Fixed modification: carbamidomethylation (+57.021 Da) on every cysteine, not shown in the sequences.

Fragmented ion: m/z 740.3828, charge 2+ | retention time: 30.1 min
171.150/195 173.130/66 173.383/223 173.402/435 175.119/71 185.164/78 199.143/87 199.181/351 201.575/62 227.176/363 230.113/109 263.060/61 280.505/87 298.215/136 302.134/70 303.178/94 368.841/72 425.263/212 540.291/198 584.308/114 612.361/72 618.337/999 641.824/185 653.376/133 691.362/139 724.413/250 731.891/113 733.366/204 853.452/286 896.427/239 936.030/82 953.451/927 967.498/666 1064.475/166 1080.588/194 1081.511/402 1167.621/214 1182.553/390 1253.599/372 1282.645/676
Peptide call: ILATQGYDPAFGAR
Chance of being right: 99%
Precursor mass error: -0.5 ppm
Share of listed intensity explained: 49%
Cleavages seen: 9 of 13
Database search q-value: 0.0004
Source protein: Chaperone protein ClpB (clpB, A0A0D8FVV8)
Residues whose order the peaks leave open: P9-F11, G12-A13
Assignments: y1 (175.12); y3 (303.18); y6 (618.34); y7 (733.37); y8 (896.43); y9 (953.45); y10 (1081.51); y11 (1182.55); y12 (1253.60); b2 (227.18); b3 (298.22); y10-17 (1064.48); a2 (199.18); int. TQ (230.11)

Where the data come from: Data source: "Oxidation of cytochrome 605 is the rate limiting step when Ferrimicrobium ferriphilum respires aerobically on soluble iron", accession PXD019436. Species of origin: Ferrimicrobium acidiphilum DSM 19497. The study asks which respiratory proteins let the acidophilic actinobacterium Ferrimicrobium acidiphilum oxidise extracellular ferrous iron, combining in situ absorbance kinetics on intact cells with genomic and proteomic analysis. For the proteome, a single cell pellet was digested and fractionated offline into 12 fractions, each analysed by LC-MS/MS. The sample: run type: fraction series; strain: DSM 19497; material: cells; fraction: basic reverse phase fraction 10. Digestion protease: trypsin. Instrument: Orbitrap Fusion, HCD.